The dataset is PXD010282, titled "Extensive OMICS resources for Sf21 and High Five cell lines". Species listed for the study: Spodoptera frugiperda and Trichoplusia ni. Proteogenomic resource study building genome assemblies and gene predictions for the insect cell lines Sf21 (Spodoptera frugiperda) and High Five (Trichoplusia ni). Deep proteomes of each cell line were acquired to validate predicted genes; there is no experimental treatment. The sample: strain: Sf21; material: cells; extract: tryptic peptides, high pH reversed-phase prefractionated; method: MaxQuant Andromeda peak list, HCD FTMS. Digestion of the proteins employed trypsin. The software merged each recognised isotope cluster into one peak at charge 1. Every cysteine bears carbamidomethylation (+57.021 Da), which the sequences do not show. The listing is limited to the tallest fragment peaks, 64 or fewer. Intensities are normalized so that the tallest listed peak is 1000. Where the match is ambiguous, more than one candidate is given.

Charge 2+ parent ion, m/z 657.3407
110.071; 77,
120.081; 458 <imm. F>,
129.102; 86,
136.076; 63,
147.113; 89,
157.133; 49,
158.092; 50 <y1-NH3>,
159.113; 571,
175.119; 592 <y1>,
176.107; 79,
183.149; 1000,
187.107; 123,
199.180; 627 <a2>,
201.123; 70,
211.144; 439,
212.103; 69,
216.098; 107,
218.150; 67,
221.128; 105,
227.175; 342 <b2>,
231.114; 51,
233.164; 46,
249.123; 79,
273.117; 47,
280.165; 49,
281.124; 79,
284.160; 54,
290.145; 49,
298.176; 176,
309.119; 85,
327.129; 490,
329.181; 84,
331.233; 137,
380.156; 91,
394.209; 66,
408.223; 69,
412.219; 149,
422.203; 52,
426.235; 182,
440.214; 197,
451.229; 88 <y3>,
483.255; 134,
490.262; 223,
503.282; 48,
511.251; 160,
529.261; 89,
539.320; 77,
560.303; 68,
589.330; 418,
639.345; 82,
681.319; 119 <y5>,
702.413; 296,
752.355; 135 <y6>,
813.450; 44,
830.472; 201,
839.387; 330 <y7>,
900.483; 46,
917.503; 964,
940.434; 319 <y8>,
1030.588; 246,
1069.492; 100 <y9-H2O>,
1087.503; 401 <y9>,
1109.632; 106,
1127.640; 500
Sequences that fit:
* LLFTSATEFER: 99%
PTMs: none | Elemental formula: C60H92N14O19 | Explained intensity: 29% | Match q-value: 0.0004 | Residues the ladder does not order: T7-E8, F9-E10